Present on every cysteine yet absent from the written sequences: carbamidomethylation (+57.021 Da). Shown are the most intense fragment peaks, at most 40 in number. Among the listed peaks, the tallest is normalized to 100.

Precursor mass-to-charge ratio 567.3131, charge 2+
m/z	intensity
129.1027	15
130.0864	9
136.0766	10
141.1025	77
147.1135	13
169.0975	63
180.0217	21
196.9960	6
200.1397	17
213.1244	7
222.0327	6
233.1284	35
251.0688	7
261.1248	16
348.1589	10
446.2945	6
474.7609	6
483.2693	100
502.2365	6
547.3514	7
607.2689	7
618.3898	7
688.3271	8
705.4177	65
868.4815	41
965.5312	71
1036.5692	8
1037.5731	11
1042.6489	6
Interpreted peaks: 147.1135 y1 | 446.2945 y4 | 547.3514 y5 | 618.3898 y6 | 705.4177 y7 | 868.4815 y8 | 965.5312 y9 | 483.2693 y9++ | 1036.5692 y10 | 169.0975 b2 | 688.3271 b7 | 129.1027 y1-H2O | 130.0864 y1-NH3 | 474.7609 y9-NH3++ | 141.1025 a2 | 233.1284 internal-PY-CO | 261.1248 internal-PY | 348.1589 internal-PYS | 136.0766 imm Y
Sequence: PAPYSATSVLK
Reliability: 0.99
Mods: none | Elemental formula: C52H84N12O16 | Theoretical neutral mass: 1132.6128 Da | Mass error: -1.0 ppm | Matched intensity: 86% | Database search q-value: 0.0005 | Source protein: DNA, SC012 (AO090012000083, Q2UDQ1) | Taxon: Aspergillus oryzae | Measured neutral mass: 1132.612 Da

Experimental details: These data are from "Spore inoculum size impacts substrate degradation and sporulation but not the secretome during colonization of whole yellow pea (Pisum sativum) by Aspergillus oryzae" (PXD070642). The study covers Lathyrus oleraceus and Aspergillus oryzae RIB40. Proteins were digested with trypsin. MS instrument: Orbitrap Exploris 480.